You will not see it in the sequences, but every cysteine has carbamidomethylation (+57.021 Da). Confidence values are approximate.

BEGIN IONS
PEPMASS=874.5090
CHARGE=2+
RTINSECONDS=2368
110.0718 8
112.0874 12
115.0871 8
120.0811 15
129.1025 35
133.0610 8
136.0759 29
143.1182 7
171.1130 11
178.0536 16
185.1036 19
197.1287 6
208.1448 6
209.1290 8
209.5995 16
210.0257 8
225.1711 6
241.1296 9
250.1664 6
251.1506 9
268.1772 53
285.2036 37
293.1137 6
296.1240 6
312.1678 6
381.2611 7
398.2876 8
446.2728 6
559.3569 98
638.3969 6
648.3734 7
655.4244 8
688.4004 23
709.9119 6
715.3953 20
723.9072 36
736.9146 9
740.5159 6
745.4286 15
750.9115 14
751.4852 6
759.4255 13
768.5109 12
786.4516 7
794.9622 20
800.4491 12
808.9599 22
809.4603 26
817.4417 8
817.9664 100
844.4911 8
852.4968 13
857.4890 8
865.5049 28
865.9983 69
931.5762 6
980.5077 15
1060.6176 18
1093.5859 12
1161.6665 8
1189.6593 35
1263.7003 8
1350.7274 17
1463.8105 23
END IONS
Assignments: 559.3569 (y5), 865.9983 (precursor-NH3++), 268.1772 (b2-NH3), 285.2036 (b2), 723.9072 (b12++), 1189.6593 (b10), 136.0759 (immonium Y), 865.5049 (precursor-H2O++), 809.4603 (b14++ iso1), 1463.8105 (y13), 688.4004 (y6), 808.9599 (b14++), 715.3953 (b12-NH3++), 1060.6176 (b9), 1350.7274 (y12), 980.5077 (y8), 750.9115 (b13-NH3++), 759.4255 (b13++), 768.5109 (b7), 800.4491 (b14-NH3++), 112.0874 (immonium R-NH3), 1093.5859 (y9), 171.1130 (int(GL)), 398.2876 (b3), 1263.7003 (y11), 817.4417 (y7), 1161.6665 (a10), 655.4244 (b6), 143.1182 (int(GL-CO)), 381.2611 (b3-NH3), 740.5159 (a7), 638.3969 (b6-NH3), 931.5762 (b8), 293.1137 (int(YE)), 751.4852 (b7-NH3)
Proposed sequence: KRISGLIYEETRAVL, 99%
Molecular formula: C78H134N22O23 | Monoisotopic mass: 1746.9992 Da | Matched intensity: 65% | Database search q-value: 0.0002 | Neutral mass: 1747.003 Da | Residues the ladder does not order: K1-R2, G5-L6, T11-R12

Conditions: In terms of species, the sample is from Macrostomum lignano. Conditions of this sample: strain: DV1; material: tail tissue; extract: deglycosylated. Peptides were generated by digestion with Lys-N. Data were collected with HCD fragmentation on Q Exactive.